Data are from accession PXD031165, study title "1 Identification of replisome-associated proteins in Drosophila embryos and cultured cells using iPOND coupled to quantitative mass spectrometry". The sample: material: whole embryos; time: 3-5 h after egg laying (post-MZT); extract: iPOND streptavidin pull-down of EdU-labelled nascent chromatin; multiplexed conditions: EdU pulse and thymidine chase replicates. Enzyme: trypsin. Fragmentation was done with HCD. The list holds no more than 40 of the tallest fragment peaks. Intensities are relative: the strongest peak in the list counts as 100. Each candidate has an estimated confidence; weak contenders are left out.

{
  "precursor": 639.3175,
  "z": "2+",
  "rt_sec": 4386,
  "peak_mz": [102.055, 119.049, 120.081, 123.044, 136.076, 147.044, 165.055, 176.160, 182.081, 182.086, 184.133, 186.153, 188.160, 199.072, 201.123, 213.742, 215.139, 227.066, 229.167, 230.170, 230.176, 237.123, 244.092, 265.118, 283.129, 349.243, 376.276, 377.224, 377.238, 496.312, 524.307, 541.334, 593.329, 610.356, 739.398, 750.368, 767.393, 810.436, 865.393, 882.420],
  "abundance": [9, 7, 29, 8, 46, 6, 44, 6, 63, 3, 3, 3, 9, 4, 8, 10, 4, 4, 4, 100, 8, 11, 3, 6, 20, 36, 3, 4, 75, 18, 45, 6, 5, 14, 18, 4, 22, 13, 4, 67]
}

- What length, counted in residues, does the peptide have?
  8 residues in total.

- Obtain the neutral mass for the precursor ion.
  1276.620 Da, from (m/z − 1.00728) × 2.

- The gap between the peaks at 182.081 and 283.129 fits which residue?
  Observed difference: 101.048. Matching residue: threonine (T). Residue mass: 101.048.

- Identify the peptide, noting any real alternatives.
  [+229.1629]-FFNEDITY
Est. probability: 0.99
Runners-up: none

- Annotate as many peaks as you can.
  immonium E 102.055 | immonium F 120.081 | immonium Y 136.076 | y1 182.081 | int(IT) 215.139 | cleaved tag 230.170 | int(NE) 244.092 | y2-H2O 265.118 | y2 283.129 | a1 349.243 | b1 377.238 | a2 496.312 | b2 524.307 | a3 610.356 | a4 739.398 | b4-NH3 750.368 | b4 767.393 | b5-NH3 865.393 | b5 882.420